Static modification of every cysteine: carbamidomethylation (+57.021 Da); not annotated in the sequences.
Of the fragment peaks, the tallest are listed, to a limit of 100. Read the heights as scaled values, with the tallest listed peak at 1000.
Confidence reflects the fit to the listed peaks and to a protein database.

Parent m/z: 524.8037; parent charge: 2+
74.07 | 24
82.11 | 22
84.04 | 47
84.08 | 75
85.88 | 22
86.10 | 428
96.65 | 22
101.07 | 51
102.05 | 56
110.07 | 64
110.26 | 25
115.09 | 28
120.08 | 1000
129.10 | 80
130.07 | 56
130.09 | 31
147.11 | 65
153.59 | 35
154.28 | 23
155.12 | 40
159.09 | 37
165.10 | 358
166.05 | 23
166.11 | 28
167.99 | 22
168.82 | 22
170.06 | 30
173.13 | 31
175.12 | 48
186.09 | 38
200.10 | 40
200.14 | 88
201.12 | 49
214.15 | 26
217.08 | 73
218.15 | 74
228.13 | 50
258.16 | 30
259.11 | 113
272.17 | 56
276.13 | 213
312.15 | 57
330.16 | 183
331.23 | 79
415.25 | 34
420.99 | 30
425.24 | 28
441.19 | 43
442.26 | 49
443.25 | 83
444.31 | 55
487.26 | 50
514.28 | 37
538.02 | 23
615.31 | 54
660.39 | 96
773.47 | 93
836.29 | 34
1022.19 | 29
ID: FQISELLAK
Confidence in the match: firm
Alternatives: none in contention
Chemical formula: C49H81N11O14
Error: -3.4 ppm
Share of listed intensity explained: 67%
Backbone bonds with an ion: 6 of 8
Taxon: Nitrospira moscoviensis
Fragment annotation: imm. E-H2O at 84.04, imm. K-NH3 at 84.08, imm. L/I at 86.10, imm. Q at 101.07, imm. E at 102.05, imm. F at 120.08, y1-H2O at 129.10, y1-NH3 at 130.09, y1 at 147.11, y2-H2O at 200.14, y2-NH3 at 201.12, internal SE at 217.08, y2 at 218.15, b2-NH3 at 259.11, b2 at 276.13, internal ISE-H2O at 312.15, internal ISE at 330.16, y3 at 331.23, y8-H2O 2+ at 442.26, internal ISEL at 443.25, y4 at 444.31, y6 at 660.39, y7 at 773.47

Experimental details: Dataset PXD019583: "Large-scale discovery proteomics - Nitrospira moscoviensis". Sampled organism(s): Nitrospira moscoviensis. Digest: trypsin. Tandem mass spectra were obtained on Q Exactive.